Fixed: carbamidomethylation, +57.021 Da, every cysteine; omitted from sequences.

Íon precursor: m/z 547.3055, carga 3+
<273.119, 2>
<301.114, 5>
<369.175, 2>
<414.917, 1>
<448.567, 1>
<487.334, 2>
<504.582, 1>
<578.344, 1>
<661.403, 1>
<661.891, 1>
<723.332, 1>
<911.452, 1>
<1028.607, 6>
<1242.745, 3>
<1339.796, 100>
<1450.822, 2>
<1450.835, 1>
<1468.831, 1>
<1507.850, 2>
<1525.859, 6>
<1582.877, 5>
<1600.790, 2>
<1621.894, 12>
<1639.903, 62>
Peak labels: y4+ at 487.33; y9+ at 1028.61; y10+ +K(hib) at 1242.75; y11+ +P at 1339.80; y12+ +E at 1468.83; y13+ +G at 1525.86; y14+ +G at 1582.88; b4+ at 301.11; b9+ at 911.45; y11-H2O++ at 661.40; y11-NH3++ at 661.89; y12-H2O+ at 1450.82; y13-H2O+ at 1507.85; a4+ at 273.12; precursor+ at 1639.90
Proposed peptide: GGGEPK(hib)GELLEAIKR - fairly confident
Chemical formula: C71H122N20O24
Bonds covered: 8 of 14
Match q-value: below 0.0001
From protein: Superoxide dismutase [Mn], mitochondrial (Sod2, P09671)
Location: 109-123
Taxon: Mus musculus
Observed mass: 1638.895 Da
Residues whose order the peaks leave open: G7-L9, L10-E11, A12-R15

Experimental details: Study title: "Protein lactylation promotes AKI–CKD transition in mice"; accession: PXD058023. Biological source: Mus musculus. Sample details: material: kidney. The digest was prepared with trypsin. MS used: timsTOF Pro. Peaks come from MaxQuant's processed lists, in which most multiply charged fragments are given as 1+.